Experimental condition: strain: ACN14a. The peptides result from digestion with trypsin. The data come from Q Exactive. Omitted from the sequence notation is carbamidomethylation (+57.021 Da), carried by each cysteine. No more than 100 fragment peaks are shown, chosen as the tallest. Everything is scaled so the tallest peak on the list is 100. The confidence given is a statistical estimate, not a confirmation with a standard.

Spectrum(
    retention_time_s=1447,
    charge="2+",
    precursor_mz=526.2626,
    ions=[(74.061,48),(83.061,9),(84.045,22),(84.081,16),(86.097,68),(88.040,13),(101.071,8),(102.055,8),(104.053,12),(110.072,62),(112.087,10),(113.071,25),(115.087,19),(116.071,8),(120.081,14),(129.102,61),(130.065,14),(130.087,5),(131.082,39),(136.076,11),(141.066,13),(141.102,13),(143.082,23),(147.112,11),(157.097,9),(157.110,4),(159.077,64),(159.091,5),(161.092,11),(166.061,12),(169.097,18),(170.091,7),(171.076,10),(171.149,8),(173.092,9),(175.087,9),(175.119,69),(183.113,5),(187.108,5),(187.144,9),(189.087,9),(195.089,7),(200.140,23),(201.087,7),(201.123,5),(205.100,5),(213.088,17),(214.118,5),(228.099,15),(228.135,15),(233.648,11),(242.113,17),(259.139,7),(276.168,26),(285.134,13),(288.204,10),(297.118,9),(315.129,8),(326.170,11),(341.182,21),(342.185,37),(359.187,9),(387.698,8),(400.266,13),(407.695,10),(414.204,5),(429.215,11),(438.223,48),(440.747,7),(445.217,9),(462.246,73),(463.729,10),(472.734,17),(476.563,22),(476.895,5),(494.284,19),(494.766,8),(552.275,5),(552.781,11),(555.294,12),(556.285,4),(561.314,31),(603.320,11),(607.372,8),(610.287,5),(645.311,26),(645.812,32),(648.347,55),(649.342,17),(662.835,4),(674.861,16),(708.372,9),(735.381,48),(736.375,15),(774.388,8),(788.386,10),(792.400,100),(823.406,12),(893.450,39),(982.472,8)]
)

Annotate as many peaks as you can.
175.119 y1
276.168 y2
462.246 y3
561.314 y4
648.347 y5
735.381 y6
792.400 y7
893.450 y8
159.077 b2
157.110 y1-H2O
259.139 y2-NH3
445.217 y3-NH3
359.187 y6-H2O^2+
774.388 y7-H2O
387.698 y7-H2O^2+
438.223 y8-H2O^2+
141.066 b2-H2O
242.113 b3-H2O
131.082 a2
74.061 imm(T)
112.087 imm(R-NH3)
159.091 imm(W)

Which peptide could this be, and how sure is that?
ASTGSSVWTR, probability 0.99

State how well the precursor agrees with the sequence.
Error +1.2 ppm vs. calculated m/z 526.2620.

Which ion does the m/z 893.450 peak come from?
What appears at m/z 893.450 is y8, namely the last 8 residues (TGSSVWTR), charge 1+.

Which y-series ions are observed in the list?
y1, y2, y3, y4, y5, y6, y7 and y8.